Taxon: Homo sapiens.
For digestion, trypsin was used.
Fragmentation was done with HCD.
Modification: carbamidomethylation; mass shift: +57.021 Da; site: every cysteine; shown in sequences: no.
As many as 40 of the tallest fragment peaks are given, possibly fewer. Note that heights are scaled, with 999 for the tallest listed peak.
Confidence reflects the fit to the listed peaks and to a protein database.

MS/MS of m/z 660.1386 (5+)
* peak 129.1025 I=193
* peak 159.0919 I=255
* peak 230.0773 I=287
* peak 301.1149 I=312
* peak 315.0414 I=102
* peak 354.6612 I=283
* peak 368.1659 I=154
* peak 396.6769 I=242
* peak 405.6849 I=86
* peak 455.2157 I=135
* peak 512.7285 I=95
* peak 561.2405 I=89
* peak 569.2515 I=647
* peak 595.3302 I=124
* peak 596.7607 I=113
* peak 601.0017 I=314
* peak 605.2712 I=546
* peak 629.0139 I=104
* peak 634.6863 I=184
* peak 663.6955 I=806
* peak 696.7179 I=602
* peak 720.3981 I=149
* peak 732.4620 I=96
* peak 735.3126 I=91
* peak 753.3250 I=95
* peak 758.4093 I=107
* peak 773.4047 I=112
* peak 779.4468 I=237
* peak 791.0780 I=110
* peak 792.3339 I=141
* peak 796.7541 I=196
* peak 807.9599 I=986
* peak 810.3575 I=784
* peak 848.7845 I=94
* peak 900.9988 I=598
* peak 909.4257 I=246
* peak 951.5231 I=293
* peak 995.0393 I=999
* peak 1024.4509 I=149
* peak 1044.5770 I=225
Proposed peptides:
  M[+15.9949]IHGNPSGVDNAVSTWGGALRYHQGKISSLK | 90%
Modifications: oxidation on M1
Formula: C143H226N44O44S
Intensity explained: 89%
Neutral mass: 3295.657 Da
Residues the ladder does not order: M1-N5, P6-S7, G18-Q24, G25-K31
Peak assignments: 129.1025 is y1-H2O, 159.0919 is W immonium, 230.0773 is internal DN, 301.1149 is internal DNA, 368.1659 is b7-H2O²⁺, 396.6769 is b8-H2O²⁺, 405.6849 is b8²⁺, 512.7285 is b10²⁺, 561.2405 is b11-NH3²⁺, 569.2515 is b5, 596.7607 is b12-NH3²⁺, 601.0017 is y16³⁺, 605.2712 is b12²⁺, 634.6863 is y17³⁺, 663.6955 is y18³⁺, 696.7179 is y19³⁺, 720.3981 is y20³⁺, 732.4620 is y7, 758.4093 is y21³⁺, 779.4468 is y14²⁺, 796.7541 is y22³⁺, 807.9599 is y15²⁺, 810.3575 is b8, 848.7845 is y24³⁺, 900.9988 is y16²⁺, 909.4257 is b9, 951.5231 is y17²⁺, 995.0393 is y18²⁺, 1024.4509 is b10, 1044.5770 is y19²⁺